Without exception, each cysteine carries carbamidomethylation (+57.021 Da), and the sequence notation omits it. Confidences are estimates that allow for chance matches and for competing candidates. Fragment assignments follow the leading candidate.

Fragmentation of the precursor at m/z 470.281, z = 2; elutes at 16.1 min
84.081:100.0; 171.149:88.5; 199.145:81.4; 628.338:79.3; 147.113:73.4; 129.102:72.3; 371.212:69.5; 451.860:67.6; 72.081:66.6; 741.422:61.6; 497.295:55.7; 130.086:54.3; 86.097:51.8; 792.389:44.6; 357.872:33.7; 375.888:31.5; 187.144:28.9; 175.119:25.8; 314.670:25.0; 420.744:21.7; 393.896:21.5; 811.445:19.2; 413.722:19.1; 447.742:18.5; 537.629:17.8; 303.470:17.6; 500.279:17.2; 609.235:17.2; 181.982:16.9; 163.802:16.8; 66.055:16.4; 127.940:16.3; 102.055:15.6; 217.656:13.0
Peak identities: 175.12 [y1 +R], 497.30 [y4 +GHK], 628.34 [y5 +M], 314.67 [y5(2+)], 741.42 [y6 +I], 371.21 [y6(2+)], 420.74 [y7(2+) +V], 199.15 [b2 +VV], 171.15 [a2], 72.08 [imm. V], 84.08 [imm. K-NH3], 86.10 [imm. L/I]
Interpretation: VVIMGHKR, 0.99
Modifications: none; Elemental formula: C41H74N14O9S; Calculated mass: 938.5484 Da; Explained intensity: 53%; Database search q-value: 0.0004; Protein match: ABC efflux transporter ATP-binding protein (BATR1942_04980, A0ABN3Z7D6); Taxon: Bacillus atrophaeus; Precursor neutral mass: 938.547 Da; Residues whose order the peaks leave open: G5-K7

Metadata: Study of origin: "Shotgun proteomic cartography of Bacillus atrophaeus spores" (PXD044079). The sample analysed here came from Bacillus atrophaeus ATCC 9372. Experimental condition: strain: ATCC 9372; material: spores; extract: SDS-PAGE single band, trypsin digest. The peptides come from proteins digested with trypsin. Data acquired on Q Exactive HF.